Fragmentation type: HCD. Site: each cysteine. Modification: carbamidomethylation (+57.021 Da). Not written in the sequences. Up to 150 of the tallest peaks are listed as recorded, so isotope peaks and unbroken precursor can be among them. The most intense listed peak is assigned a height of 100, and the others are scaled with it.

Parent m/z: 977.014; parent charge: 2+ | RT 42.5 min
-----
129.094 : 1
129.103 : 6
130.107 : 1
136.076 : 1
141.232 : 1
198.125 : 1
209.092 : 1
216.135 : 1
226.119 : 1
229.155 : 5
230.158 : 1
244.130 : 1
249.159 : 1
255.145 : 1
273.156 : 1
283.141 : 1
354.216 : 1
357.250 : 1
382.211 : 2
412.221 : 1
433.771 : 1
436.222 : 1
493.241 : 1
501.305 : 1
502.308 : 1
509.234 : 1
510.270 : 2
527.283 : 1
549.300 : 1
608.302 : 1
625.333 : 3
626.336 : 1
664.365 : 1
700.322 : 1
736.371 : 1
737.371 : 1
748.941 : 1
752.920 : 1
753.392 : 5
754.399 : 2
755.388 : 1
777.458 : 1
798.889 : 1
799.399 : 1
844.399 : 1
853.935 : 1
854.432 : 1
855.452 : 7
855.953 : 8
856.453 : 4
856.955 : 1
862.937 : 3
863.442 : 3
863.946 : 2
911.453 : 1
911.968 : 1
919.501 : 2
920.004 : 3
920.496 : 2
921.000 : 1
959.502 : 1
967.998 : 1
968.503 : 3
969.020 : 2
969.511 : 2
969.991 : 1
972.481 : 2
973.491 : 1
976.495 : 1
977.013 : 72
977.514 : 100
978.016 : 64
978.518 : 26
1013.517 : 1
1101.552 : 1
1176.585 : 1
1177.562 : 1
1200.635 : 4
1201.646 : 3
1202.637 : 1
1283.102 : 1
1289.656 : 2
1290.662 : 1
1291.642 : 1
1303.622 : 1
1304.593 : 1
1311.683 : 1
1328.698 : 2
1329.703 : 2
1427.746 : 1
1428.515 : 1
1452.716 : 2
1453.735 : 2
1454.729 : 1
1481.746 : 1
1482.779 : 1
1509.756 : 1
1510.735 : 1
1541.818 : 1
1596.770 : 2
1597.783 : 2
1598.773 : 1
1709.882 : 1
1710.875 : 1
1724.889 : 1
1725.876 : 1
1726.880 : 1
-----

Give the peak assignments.
precursor++ iso1 at 977.514, precursor++ at 977.013, precursor++ iso2 at 978.016, precursor++ iso3 at 978.518, y15++ iso1 at 855.953, y15++ at 855.452, y2 at 229.155, b7 at 753.392, y15++ iso2 at 856.453, y10 at 1200.635, precursor-NH3++ at 968.503, y10 iso1 at 1201.646, b15++ at 862.937, b15++ iso1 at 863.442, b6 at 625.333, y16++ iso1 at 920.004, y16++ at 919.501, y11 at 1328.698, b14 at 1596.770, int(PANV) at 382.211, b15++ iso2 at 863.946, b11 at 1289.656, y11 iso1 at 1329.703, b12 at 1452.716, b7 iso1 at 754.399, b14 iso1 at 1597.783, int(PANVQ) at 510.270, b2-H2O at 226.119, int(GSK) at 273.156, y6 at 664.365, b11 iso1 at 1290.662, precursor-H2O++ at 967.998, y5 at 501.305, b2 at 244.130, a2 at 216.135, y3 at 357.250, y15++ iso3 at 856.955, b7-NH3 at 736.371, int(YGSK) at 436.222, y15 at 1709.882, b15 at 1724.889, b6-NH3 at 608.302, b9 at 1013.517, b10 at 1176.585, b14++ at 798.889, int(PAN) at 283.141, y15 iso1 at 1710.875, y12 at 1427.746, y7 at 777.458, y13 at 1541.818, immonium Y at 136.076, a13 at 1481.746, b15-H2O++ iso1 at 854.432, int(GSK-H2O) at 255.145, b13 at 1509.756, y5 iso1 at 502.308, b6 iso1 at 626.336, y11-NH3 at 1311.683, b15-H2O++ at 853.935, b14 iso2 at 1598.773, b4 at 412.221, b5-NH3 at 509.234, b7-NH3 iso1 at 737.371, b16++ at 911.453, b13++ at 755.388, y2 iso1 at 230.158

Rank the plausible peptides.
DKPANVQPYYLYGSKPL, 99%